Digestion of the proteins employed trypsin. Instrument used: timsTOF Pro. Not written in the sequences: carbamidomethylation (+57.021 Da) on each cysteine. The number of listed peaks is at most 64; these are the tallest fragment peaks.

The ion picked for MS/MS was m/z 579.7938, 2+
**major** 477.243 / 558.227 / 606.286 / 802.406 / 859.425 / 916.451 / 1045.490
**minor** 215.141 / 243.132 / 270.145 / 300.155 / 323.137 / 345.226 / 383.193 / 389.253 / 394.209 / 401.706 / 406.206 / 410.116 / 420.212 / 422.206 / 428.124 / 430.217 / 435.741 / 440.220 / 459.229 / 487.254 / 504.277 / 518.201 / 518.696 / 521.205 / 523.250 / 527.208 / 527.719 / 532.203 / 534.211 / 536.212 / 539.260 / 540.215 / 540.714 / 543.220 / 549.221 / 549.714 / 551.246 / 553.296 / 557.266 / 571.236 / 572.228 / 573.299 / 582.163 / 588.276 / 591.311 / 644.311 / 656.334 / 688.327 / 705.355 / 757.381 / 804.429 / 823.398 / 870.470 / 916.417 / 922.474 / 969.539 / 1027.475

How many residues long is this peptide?
A total of 12 residues.

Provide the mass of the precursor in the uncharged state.
Applying (m/z − 1.00728) × 2 yields 1157.573 Da.

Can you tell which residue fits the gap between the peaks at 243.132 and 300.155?
The gap amounts to 57.023; the matching residue is glycine (G) at residue mass 57.021.

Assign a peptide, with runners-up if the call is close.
{"IEGGPVEASSGR": "very strong, 99%"}

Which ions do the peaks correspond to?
{"y10": 916.451, "y6": 606.286, "y8": 802.406, "y5": 477.243, "y11": 1045.490, "y9": 859.425, "y7": 705.355, "y8^2": 401.706, "y4": 406.206, "y7-NH3": 688.327, "y11-H2O": 1027.475, "a2": 215.141, "y6-H2O": 588.276, "y5-H2O": 459.229, "y11^2": 523.250, "b2": 243.132, "GPVE internal": 383.193, "b6": 553.296, "y9^2": 430.217, "b3": 300.155}

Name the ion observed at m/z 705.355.
What appears at m/z 705.355 is y7, namely the last 7 residues (VEASSGR), charge 1+.

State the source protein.
PH domain-containing protein (EDS130_LOCUS26678, A0A814Y949, Adineta ricciae), residues 793 to 804; the same sequence is also encoded elsewhere (other genes: 4).

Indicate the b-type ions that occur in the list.
b2, b3 and b6.